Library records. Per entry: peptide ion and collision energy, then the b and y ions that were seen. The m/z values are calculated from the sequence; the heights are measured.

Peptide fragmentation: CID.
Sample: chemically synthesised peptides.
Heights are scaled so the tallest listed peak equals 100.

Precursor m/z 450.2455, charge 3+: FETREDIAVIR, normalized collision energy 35
(144.605,1)(y2^2) (175.119,2)(y1) (194.139,1)(y3^2) (229.658,4)(y4^2) (277.118,15)(b2)
(286.200,2)(y5^2) (288.203,11)(y2) (332.158,1)(b5^2) (343.713,1)(y6^2) (378.166,1)(b3)
(387.271,24)(y3) (389.672,11)(b6^2) (408.235,1)(y7^2) (446.214,1)(b7^2) (458.309,36)(y4)
(481.733,7)(b8^2) (486.285,2)(y8^2) (531.267,2)(b9^2) (534.267,1)(b4) (536.809,100)(y9^2)
(571.393,3)(y5) (587.809,2)(b10^2) (601.330,13)(y10^2) (663.310,1)(b5) (686.420,1)(y6)
(778.337,6)(b6) (815.462,2)(y7) (891.421,5)(b7) (962.458,1)(b8) (1061.526,1)(b9)

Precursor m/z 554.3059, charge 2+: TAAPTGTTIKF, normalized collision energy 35
(166.086,2)(y1) (173.092,15)(b2) (244.129,25)(b3) (294.181,27)(y2) (305.184,1)(y5^2)
(333.695,1)(y6^2) (341.182,1)(b4) (384.219,1)(y7^2) (407.265,2)(y3) (432.745,62)(y8^2)
(442.230,2)(b5) (468.263,100)(y9^2) (471.766,3)(b10^2) (499.251,1)(b6) (503.782,1)(y10^2)
(508.313,4)(y4) (600.299,2)(b7) (609.361,1)(y5) (666.382,5)(y6) (701.346,1)(b8)
(767.430,4)(y7) (814.430,28)(b9) (864.483,97)(y8) (935.520,38)(y9) (942.525,5)(b10)
(1006.557,1)(y10)

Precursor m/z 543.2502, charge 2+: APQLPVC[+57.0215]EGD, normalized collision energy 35
(169.097,1)(b2) (191.066,4)(y2) (297.156,3)(b3) (320.109,6)(y3) (410.240,79)(b4)
(480.139,24)(y4) (507.293,4)(b5) (579.208,2)(y5) (606.361,25)(b6) (676.261,100)(y6)
(766.392,13)(b7) (789.345,7)(y7) (895.434,14)(b8) (952.456,7)(b9) (1014.456,1)(y9)

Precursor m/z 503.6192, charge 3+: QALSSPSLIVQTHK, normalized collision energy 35
(147.113,1)(y1) (200.103,1)(b2) (257.143,1)(y4^2) (284.172,1)(y2) (306.677,2)(y5^2)
(313.187,2)(b3) (363.219,4)(y6^2) (385.219,2)(y3) (400.219,1)(b4) (419.761,2)(y7^2)
(463.277,1)(y8^2) (487.251,1)(b5) (511.803,16)(y9^2) (513.278,4)(y4) (555.319,39)(y10^2)
(584.304,1)(b6) (598.835,100)(y11^2) (612.346,10)(y5) (655.377,29)(y12^2) (671.336,2)(b7)
(681.872,3)(b13^2) (690.896,3)(y13^2) (725.430,4)(y6) (784.420,1)(b8) (838.515,1)(y7)
(897.504,1)(b9) (925.547,1)(y8) (1124.631,1)(b11)

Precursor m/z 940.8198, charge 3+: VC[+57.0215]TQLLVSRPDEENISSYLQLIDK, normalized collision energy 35
(262.140,1)(y2) (361.154,2)(b3) (365.229,1)(y6^2) (375.224,4)(y3) (488.308,9)(y4)
(489.213,4)(b4) (490.277,1)(y8^2) (529.295,4)(b9^2) (533.793,1)(y9^2) (590.335,3)(y10^2)
(602.297,9)(b5) (616.366,12)(y5) (635.335,1)(b11^2) (647.356,1)(y11^2) (699.856,4)(b12^2)
(711.877,1)(y12^2) (715.381,16)(b6) (729.451,15)(y6) (764.377,7)(b13^2) (776.399,3)(y13^2)
(814.449,18)(b7) (821.399,25)(b14^2) (877.941,96)(b15^2) (882.439,56)(y15^2) (892.514,16)(y7)
(901.481,10)(b8) (921.457,15)(b16^2) (960.489,51)(y16^2) (964.973,4)(b17^2) (979.546,24)(y8)
(1004.005,94)(y17^2) (1046.504,9)(b18^2) (1053.539,84)(y18^2) (1057.582,34)(b9) (1066.578,91)(y9)
(1103.046,7)(b19^2) (1110.081,88)(y19^2) (1154.635,2)(b10) (1166.623,40)(y20^2) (1167.076,40)(b20^2)
(1179.662,10)(y10) (1223.618,21)(b21^2) (1230.653,18)(y21^2) (1269.662,3)(b11) (1280.160,28)(b22^2)
(1281.177,100)(y22^2) (1293.705,7)(y11) (1337.673,8)(b23^2) (1361.192,1)(y23^2) (1398.705,2)(b12)
(1422.747,2)(y12) (1527.747,2)(b13) (1551.790,2)(y13) (1641.790,1)(b14) (1666.817,1)(y14)
(1754.874,2)(b15) (1763.870,5)(y15) (1841.906,1)(b16) (1928.938,1)(b17)

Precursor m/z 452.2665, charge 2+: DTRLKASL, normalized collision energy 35
(132.102,1)(y1) (217.082,1)(b2) (219.134,5)(y2) (243.637,1)(b4^2) (266.179,1)(y5^2)
(290.171,1)(y3) (307.685,1)(b5^2) (343.203,3)(b6^2) (344.229,1)(y6^2) (373.183,3)(b3)
(386.719,9)(b7^2) (394.753,100)(y7^2) (418.266,1)(y4) (486.267,1)(b4) (531.350,1)(y5)
(614.362,6)(b5) (685.399,4)(b6) (687.451,1)(y6) (772.431,1)(b7) (788.499,1)(y7)

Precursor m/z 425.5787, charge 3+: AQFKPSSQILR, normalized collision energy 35
(175.119,1)(y1) (200.103,18)(b2) (201.147,2)(y3^2) (238.137,1)(b4^2) (265.176,1)(y4^2)
(286.663,1)(b5^2) (288.203,4)(y2) (308.692,1)(y5^2) (330.179,1)(b6^2) (347.171,3)(b3)
(373.695,1)(b7^2) (401.287,8)(y3) (437.725,1)(b8^2) (464.782,8)(y8^2) (475.266,1)(b4)
(494.267,1)(b9^2) (529.346,3)(y4) (538.317,100)(y9^2) (550.809,1)(b10^2) (602.346,2)(y10^2)
(616.378,1)(y5) (659.351,1)(b6) (703.410,1)(y6) (746.383,1)(b7) (800.462,7)(y7)
(874.442,1)(b8) (987.526,1)(b9)

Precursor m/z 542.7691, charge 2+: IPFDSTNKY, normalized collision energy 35
(182.081,4)(y1) (211.144,4)(b2) (263.137,2)(y4^2) (306.653,1)(y5^2) (310.176,2)(y2)
(358.213,1)(b3) (364.167,1)(y6^2) (424.219,1)(y3) (437.701,3)(y7^2) (452.232,3)(b8^2)
(473.239,5)(b4) (486.227,100)(y8^2) (525.267,8)(y4) (560.271,2)(b5) (612.299,8)(y5)
(661.319,2)(b6) (727.326,8)(y6) (775.362,5)(b7) (874.394,18)(y7) (903.457,9)(b8)
(971.447,14)(y8)

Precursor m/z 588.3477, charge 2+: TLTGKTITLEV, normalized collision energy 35
(215.139,20)(b2) (247.129,12)(y2) (251.155,1)(b5^2) (316.187,5)(b3) (358.221,1)(b7^2)
(360.213,5)(y3) (373.208,1)(b4) (402.247,1)(y7^2) (408.745,1)(b8^2) (430.758,1)(y8^2)
(461.261,14)(y4) (465.287,4)(b9^2) (481.282,17)(y9^2) (501.303,10)(b5) (529.808,100)(b10^2)
(537.824,2)(y10^2) (574.345,4)(y5) (602.351,4)(b6) (675.392,3)(y6) (715.435,25)(b7)
(803.487,2)(y7) (816.483,14)(b8) (860.509,13)(y8) (929.567,42)(b9) (961.556,66)(y9)
(1058.609,10)(b10) (1074.641,1)(y10)